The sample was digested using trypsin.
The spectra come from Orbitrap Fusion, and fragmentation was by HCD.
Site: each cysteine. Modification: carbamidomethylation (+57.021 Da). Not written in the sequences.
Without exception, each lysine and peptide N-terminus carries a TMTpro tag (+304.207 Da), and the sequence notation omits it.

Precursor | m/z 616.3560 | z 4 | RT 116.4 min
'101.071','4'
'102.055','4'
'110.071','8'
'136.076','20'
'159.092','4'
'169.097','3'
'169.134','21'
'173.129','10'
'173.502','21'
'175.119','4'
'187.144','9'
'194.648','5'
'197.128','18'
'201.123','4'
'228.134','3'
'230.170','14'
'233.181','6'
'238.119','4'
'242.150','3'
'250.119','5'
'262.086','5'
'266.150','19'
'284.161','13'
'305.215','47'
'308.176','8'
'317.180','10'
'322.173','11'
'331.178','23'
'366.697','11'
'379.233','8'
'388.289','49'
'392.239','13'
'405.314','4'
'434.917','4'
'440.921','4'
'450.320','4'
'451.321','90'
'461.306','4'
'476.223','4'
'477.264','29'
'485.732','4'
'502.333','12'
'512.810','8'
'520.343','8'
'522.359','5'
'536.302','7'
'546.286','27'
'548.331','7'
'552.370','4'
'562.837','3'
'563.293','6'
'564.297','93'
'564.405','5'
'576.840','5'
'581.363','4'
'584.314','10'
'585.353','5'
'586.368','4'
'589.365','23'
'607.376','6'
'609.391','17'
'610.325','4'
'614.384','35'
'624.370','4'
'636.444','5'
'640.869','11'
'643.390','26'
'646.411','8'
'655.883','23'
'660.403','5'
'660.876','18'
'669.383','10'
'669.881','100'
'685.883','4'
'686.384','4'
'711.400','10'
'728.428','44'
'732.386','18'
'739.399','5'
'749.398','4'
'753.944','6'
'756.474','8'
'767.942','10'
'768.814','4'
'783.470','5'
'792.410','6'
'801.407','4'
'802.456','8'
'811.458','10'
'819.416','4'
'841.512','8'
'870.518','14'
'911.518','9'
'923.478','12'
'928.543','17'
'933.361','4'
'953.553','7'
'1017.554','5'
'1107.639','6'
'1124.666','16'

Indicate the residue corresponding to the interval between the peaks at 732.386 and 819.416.
The gap equals 87.030 and corresponds to serine (S), which has a residue mass of 87.032.

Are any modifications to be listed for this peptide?
The answer is no.

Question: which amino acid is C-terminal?
K (lysine).

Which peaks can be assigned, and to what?
451.321 y_1+ +K, 614.384 y_2+ +Y, 728.428 y_3+ +N, 841.512 y_4+ +I, 928.543 y_5+ +S, 1124.666 y_7+ +PV, 562.837 y_7++, 477.264 b_2+ +GD, 564.297 b_3+ +S, 732.386 b_5+ +PA, 819.416 b_6+ +S, 669.881 b_8++ +SK, 767.942 b_10++ +PV, 811.458 b_11++ +S, 711.400 y_3-NH3+, 911.518 y_5-NH3+, 1107.639 y_7-NH3+, 546.286 b_3-H2O+, 801.407 b_6-H2O+, 660.876 b_8-H2O++, 802.456 b_11-H2O++, 536.302 a_3+, 169.097 internal PA, 169.134 internal PV-CO, 173.129 internal SI-CO, 197.128 internal PV, 201.123 internal SI, 228.134 internal IN, 266.150 internal PVS-H2O, 284.161 internal PVS, 502.333 internal SK-H2O, 520.343 internal SK, 589.365 internal SSK-H2O, 607.376 internal SSK, 136.076 Imm-Y, 305.215 intact tag

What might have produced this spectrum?
GDSPASSKPVSINYK [confident, 99%]

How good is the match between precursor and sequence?
The error is -2.0 ppm, given a calculated m/z of 616.3572.

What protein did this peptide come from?
Fibronectin (Fn1, P11276), residues 1615 to 1629.